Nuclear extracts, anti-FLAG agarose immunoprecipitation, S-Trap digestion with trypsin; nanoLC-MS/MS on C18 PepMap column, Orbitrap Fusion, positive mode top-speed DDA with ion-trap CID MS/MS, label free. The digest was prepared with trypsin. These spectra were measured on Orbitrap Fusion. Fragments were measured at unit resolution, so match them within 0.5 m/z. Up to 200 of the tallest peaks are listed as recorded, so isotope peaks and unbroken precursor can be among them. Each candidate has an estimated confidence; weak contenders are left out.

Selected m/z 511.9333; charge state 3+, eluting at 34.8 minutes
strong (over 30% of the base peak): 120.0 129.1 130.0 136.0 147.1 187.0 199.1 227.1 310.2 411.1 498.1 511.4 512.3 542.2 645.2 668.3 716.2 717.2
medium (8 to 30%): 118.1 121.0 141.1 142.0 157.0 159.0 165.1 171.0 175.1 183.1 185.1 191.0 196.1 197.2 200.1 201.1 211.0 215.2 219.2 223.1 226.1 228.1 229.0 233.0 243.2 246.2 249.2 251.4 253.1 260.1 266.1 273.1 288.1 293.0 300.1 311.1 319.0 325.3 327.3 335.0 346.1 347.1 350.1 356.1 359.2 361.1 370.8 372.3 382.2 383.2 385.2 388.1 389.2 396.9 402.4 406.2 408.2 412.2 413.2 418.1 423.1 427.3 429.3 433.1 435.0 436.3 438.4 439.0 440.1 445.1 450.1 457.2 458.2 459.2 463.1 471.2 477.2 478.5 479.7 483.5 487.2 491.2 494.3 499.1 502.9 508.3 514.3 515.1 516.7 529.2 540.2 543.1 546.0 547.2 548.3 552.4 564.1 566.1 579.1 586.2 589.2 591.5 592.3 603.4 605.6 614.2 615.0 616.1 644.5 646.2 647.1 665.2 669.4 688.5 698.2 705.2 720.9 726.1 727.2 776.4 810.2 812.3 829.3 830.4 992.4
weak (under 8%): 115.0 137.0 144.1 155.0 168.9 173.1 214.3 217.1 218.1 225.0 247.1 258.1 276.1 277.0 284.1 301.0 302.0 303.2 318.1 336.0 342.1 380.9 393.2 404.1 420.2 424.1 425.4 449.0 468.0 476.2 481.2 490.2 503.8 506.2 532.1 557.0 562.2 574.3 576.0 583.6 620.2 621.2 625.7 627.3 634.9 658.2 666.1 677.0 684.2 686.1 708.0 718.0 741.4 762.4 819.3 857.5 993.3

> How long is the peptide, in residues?
13 residues.

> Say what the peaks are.
y1 +K (147.1); y2 +Y (310.2); y3 +T (411.1); y4 +S (498.1); y5 +F (645.2); y6 +A (716.2); y7 +L (829.3); y8 +Y (992.4); b2 +AD (187.0); b3 +I (300.1); b4 +L (413.2); b5 +E (542.2); b6 +Y (705.2); b8++ +LA (445.1); b10++ +FS (562.2); y1-H2O (129.1); y1-NH3 (130.0); y4-NH3 (481.2); y5-H2O (627.3); a2 (159.0); immonium F (120.0); immonium Y (136.0); y3 13C (412.2); y4 13C (499.1); b5 13C (543.1); y5 13C (646.2); y6 13C (717.2); y7 13C (830.4); y8 13C (993.3)

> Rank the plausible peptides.
ADILEYLAFSTYK - 99%

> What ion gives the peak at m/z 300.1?
The annotation at m/z 300.1 is b3, which stands for the first 3 residues (ADI), charge 1+.

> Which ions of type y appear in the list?
y1, y2, y3, y4, y5, y6, y7 and y8.

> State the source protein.
procollagen-proline 4-dioxygenase (PH4alphaEFB, Q9VA69, Drosophila melanogaster), residues 214 to 226.

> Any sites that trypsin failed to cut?
There are none.